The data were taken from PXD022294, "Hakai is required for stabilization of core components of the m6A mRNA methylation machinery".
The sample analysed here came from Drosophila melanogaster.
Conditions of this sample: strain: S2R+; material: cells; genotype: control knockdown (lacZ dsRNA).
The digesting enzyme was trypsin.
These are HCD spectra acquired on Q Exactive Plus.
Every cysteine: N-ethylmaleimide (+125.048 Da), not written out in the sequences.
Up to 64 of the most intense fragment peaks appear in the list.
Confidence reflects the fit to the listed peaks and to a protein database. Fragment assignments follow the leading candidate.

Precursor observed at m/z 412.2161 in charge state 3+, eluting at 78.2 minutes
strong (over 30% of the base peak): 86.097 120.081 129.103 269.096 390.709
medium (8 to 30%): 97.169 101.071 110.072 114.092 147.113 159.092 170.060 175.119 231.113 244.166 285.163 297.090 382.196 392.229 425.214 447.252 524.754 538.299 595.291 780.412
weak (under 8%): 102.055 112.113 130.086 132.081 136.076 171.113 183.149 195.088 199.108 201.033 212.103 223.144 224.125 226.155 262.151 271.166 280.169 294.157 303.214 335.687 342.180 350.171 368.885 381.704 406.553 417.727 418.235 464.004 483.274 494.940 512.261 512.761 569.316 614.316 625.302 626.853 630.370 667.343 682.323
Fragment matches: y1 +R = 175.119; y2 +K = 303.214; y4 +HE = 569.316; y4^2+ = 285.163; y5^2+ +N = 342.180; y6 +P = 780.412; y6^2+ = 390.709; y7^2+ +I = 447.252; y6-18^2+ = 381.704; y6-17^2+ = 382.196; int(PN) = 212.103; imm L/I = 86.097; imm E = 102.055; imm H = 110.072
Proposed peptides: {"CIIPNHEKR": "99%"}
Modifications: only the fixed ones
Monoisotopic mass: 1233.6288 Da
Precursor mass error: -1.9 ppm
Share of listed intensity explained: 42%
Bonds covered: 6 of 8
Likely interfering peptide: HGVKFEIYSR/3 at m/z 412.56, with b2 = 195.088; y2 = 262.151; b3 = 294.157; y3 = 425.214; y4 = 538.299; y5 = 667.343